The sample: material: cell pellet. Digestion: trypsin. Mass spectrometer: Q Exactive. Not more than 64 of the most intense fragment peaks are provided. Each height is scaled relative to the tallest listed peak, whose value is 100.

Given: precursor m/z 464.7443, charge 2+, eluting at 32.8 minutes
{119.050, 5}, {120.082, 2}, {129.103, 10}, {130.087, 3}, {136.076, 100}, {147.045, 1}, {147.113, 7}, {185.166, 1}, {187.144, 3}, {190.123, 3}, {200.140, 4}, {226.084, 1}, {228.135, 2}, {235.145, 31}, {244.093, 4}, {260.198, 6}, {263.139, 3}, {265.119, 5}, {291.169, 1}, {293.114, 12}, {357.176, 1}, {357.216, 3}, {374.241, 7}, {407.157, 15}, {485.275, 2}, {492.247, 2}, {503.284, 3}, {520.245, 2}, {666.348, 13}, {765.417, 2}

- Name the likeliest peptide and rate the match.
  {"YVYENLK": 0.99}

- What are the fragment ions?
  {"y1": 147.113, "y2": 260.198, "y3": 374.241, "y4": 503.284, "y5": 666.348, "y6": 765.417, "b2": 263.139, "y1-H2O": 129.103, "y1-NH3": 130.087, "y3-NH3": 357.216, "y4-H2O": 485.275, "a2": 235.145, "int. NL-CO": 200.140, "int. EN-H2O": 226.084, "int. NL": 228.135, "int. EN": 244.093, "int. YE-CO": 265.119, "int. YE": 293.114, "int. ENL": 357.176, "int. YEN": 407.157, "int. YENL": 520.245, "imm. Y": 136.076}

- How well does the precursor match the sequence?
  Calc. m/z 464.7424, error +4.2 ppm.

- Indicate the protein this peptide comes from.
  Putative cysteine desulfurase family protein (TPHV1_150046, A0A0B7GRC4, Treponema phagedenis), residues 287 to 293; number of other genes with the same peptide: 1.

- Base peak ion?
  The peak at m/z 136.076 is imm. Y: the immonium ion of tyrosine.